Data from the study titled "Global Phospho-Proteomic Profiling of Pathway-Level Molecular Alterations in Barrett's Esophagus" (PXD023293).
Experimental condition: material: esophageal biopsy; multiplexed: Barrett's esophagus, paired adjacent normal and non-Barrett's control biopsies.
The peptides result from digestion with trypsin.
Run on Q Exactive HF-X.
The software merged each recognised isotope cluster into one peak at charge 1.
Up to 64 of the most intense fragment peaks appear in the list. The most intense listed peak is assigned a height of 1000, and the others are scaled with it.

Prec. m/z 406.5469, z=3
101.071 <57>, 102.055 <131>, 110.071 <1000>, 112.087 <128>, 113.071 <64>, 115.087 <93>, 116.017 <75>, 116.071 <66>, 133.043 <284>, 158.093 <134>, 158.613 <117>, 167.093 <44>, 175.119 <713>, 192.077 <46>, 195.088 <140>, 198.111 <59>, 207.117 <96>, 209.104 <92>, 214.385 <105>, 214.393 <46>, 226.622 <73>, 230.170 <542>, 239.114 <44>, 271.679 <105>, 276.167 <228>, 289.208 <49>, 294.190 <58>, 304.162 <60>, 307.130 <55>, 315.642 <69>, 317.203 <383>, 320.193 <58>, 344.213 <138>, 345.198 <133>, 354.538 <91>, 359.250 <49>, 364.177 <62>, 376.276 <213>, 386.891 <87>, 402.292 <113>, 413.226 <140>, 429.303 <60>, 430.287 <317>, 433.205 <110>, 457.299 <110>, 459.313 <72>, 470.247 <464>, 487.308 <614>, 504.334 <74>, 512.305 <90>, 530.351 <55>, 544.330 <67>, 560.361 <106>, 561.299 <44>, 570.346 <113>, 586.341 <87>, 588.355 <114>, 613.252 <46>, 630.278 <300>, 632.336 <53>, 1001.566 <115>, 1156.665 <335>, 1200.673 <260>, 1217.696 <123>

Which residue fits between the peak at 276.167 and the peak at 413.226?
The step is 137.059; histidine (H) has residue mass 137.059 and matches it.

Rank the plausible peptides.
(tmt)-SLGTC(cam)GHTR - almost certain

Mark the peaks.
175.12 -> y1 | 276.17 -> y2 | 413.23 -> y3 | 207.12 -> y3^2+ | 470.25 -> y4 | 630.28 -> y5 | 315.64 -> y5^2+ | 317.20 -> b1 | 430.29 -> b2 | 487.31 -> b3 | 588.36 -> b4 | 158.09 -> y1-17 | 198.11 -> y3-18^2+ | 226.62 -> y4-18^2+ | 613.25 -> y5-17 | 307.13 -> y5-17^2+ | 570.35 -> b4-18 | 289.21 -> a1 | 402.29 -> a2 | 459.31 -> a3 | 560.36 -> a4 | 167.09 -> internal-GH-28 | 195.09 -> internal-GH | 239.11 -> internal-HT | 110.07 -> H immonium | 112.09 -> R-17 immonium | 133.04 -> C(cam) immonium | 230.17 -> whole tag

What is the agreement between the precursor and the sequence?
Calc. m/z 406.5468, error +0.3 ppm.

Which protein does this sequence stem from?
Corticosteroid-binding globulin (SERPINA6, P08185), residues 78 to 86.

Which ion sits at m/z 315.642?
The peak at m/z 315.642 belongs to y5^2+, i.e. the last 5 residues (CGHTR), charge 2+.

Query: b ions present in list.
b1, b2, b3 and b4.